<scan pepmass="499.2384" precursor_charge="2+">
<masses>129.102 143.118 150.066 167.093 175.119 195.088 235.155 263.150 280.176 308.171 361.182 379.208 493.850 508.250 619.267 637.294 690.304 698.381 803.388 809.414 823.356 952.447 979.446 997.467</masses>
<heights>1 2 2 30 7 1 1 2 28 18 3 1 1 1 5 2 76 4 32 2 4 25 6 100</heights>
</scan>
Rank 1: H[+57.0215]IAEEADR
Match confidence: likely, 75%
Also possible: [+57.0215]-HIAEEADR, unlikely, 15%
The peaks do not settle the modification site.
Peak identities for the leading candidate: y1 (175.119), y3 (361.182), y5 (619.267), y6 (690.304), y7 (803.388), b2 (308.171), b3 (379.208), b4 (508.250), b5 (637.294), b7 (823.356), a1 (167.093), a2 (280.176), parent (997.467)

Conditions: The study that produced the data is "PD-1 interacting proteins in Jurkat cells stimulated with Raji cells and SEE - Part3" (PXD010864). The sample is from Homo sapiens. Experimental condition: strain: Jurkat T cells with Raji B cells; material: cell lysate; extract: Strep-Tactin affinity purification of PD-1 complexes. Enzyme used for proteolysis: trypsin. Spectrometer: Orbitrap Fusion Lumos. These are deconvoluted peaks, so an ion of higher charge, the precursor included, can appear at its 1+ m/z.